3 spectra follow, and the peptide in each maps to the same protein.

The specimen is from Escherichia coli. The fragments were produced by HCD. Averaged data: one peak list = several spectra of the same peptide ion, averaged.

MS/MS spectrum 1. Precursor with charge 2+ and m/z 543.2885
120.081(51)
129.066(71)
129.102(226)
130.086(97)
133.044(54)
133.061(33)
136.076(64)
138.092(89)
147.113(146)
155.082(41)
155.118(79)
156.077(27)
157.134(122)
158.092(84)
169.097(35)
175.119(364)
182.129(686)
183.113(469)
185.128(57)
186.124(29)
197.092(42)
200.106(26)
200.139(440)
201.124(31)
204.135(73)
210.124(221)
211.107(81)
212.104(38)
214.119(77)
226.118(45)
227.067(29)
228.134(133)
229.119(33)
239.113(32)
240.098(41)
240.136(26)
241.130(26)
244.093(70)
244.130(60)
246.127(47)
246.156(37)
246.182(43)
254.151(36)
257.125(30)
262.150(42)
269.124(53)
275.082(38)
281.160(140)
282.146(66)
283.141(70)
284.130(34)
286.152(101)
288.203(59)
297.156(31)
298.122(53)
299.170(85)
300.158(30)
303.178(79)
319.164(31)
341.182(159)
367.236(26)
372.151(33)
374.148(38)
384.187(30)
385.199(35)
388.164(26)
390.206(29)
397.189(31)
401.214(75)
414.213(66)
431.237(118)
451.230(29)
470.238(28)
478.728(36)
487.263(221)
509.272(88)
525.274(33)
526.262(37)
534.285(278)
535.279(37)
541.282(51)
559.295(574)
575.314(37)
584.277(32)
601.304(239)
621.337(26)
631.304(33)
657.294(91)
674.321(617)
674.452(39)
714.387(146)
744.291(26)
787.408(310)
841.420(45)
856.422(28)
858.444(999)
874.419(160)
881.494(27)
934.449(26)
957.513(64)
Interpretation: QVALDQQQR 99%
Ion assignments: y1 (175.119), y2 (303.178), y3 (431.237), y4 (559.295), y5 (674.321), y6 (787.408), y7 (858.444), y8 (957.513), b2 (228.134), b3 (299.170), y1-NH3 (158.092), y2-NH3 (286.152), y3-NH3 (414.213), y4-H2O (541.282), y5-NH3 (657.294), y6-H2O(2+) (385.199), y7-NH3 (841.420), b2-H2O (210.124), b2-NH3 (211.107), b3-H2O (281.160), b3-NH3 (282.146), b5-H2O (509.272), a2 (200.139), precursor-H2O(2+) (534.285), internal-AL-CO (157.134), internal-AL (185.128), internal-LD-CO (201.124), internal-LD (229.119), internal-DQ (244.093), internal-QQ (257.125), internal-ALD (300.158), internal-DQQ (372.151)

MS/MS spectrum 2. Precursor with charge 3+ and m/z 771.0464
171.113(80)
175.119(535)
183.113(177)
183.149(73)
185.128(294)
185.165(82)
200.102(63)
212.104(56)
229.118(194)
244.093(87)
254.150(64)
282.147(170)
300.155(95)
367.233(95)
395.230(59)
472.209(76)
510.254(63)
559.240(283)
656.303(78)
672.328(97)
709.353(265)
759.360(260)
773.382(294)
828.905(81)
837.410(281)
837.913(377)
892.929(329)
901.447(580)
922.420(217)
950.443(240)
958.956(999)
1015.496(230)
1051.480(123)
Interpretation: Q[-17.0265]VALDQQQRPIEYSISHC[+57.0215]R 99%
Ion assignments: y1 (175.119), y3 (472.209), y4 (559.240), y5 (672.328), y6 (759.360), y7 (922.420), y8 (1051.480), y11(2+) (709.353), y12(2+) (773.382), y13(2+) (837.410), y14(2+) (901.447), y15(2+) (958.956), y16(2+) (1015.496), b3 (282.147), b4 (395.230), b5 (510.254), y13-NH3(2+) (828.905), y14-NH3(2+) (892.929), y15-NH3(2+) (950.443), a2 (183.113), a3 (254.150), a4 (367.233), internal-VA (171.113), internal-AL (185.128), internal-LD (229.118), internal-DQ (244.093), internal-ALD (300.155), y13(2+) M+1 (837.913)

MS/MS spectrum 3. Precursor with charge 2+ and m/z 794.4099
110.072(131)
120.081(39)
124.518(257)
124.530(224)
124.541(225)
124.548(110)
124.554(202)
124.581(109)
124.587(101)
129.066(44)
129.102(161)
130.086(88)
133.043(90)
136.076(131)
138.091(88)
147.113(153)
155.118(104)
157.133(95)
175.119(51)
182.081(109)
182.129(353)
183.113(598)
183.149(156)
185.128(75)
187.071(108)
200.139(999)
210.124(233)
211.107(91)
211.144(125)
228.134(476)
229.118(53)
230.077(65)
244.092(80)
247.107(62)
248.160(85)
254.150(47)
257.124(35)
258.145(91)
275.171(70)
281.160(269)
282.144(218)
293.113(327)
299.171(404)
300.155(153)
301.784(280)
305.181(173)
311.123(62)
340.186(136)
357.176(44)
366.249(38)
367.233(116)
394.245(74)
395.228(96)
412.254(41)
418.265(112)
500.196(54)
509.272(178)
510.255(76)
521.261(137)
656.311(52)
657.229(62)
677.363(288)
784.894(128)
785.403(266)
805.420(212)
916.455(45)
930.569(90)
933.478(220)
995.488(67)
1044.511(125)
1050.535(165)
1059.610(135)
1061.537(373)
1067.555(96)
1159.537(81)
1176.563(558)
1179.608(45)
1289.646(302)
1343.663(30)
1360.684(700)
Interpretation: QVALDQQQRPIEY 99%
Ion assignments: y1 (182.081), y2 (311.123), y4 (521.261), y5 (677.363), y6 (805.420), y7 (933.478), y8 (1061.537), y9 (1176.563), y10 (1289.646), y11 (1360.684), b2 (228.134), b3 (299.171), b4 (412.254), b9 (1067.555), y2-H2O (293.113), y7-NH3 (916.455), y8-NH3 (1044.511), y9-NH3 (1159.537), y11-NH3 (1343.663), b2-H2O (210.124), b2-NH3 (211.107), b3-H2O (281.160), b3-NH3 (282.144), b4-H2O (394.245), b4-NH3 (395.228), b5-H2O (509.272), b5-NH3 (510.255), b9-NH3 (1050.535), a2 (200.139), precursor-H2O(2+) (785.403), internal-AL-CO (157.133), internal-PI-CO (183.149), internal-AL (185.128), internal-PI (211.144), internal-LD (229.118), internal-DQ (244.092), internal-QQ (257.124), internal-ALD (300.155), internal-PIE (340.186), internal-LDQ (357.176), imm Y (136.076)

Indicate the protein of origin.
HTH-type transcriptional regulator GgaR (ggaR, P0ACM5).

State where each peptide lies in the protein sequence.
QVALDQQQR (220-228), QVALDQQQRPIEY (220-232), QVALDQQQRPIEYSISHCR (220-238).

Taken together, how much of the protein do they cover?
Residues covered: 19; residues in the protein: 248; coverage: 8%.